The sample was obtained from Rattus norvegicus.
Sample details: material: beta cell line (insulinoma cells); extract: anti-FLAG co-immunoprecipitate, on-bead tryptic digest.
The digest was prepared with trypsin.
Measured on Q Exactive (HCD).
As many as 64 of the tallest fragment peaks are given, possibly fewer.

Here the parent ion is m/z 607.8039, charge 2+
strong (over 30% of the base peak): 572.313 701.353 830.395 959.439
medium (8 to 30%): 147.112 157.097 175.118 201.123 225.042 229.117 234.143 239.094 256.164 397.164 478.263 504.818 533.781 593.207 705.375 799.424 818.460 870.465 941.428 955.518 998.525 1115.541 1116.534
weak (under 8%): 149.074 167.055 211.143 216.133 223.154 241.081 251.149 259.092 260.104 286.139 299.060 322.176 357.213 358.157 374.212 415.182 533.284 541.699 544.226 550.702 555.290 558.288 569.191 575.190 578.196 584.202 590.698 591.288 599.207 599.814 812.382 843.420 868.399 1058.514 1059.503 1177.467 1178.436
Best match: VGVEEEPTAQR (confident, 99%)
Precursor error: -0.5 ppm
Protein: Marker of proliferation Ki-67 (Mki67, D4A0Y6)
Location: 2612-2622
Measured neutral mass: 1213.593 Da
Stretches of unproven order: P7-T8, A9-Q10
Fragment ions:
157.097,b2+
175.118,y1+
201.123,int VE-CO
229.117,int VE
241.081,int EE-H2O
256.164,b3+
259.092,int EE
286.139,int GVE
358.157,int VEE
374.212,y3+
415.182,int GVEE
555.290,y5-NH3+
572.313,y5+
701.353,y6+
812.382,y7-H2O+
830.395,y7+
941.428,y8-H2O+
959.439,y8+
1058.514,y9+
1115.541,y10+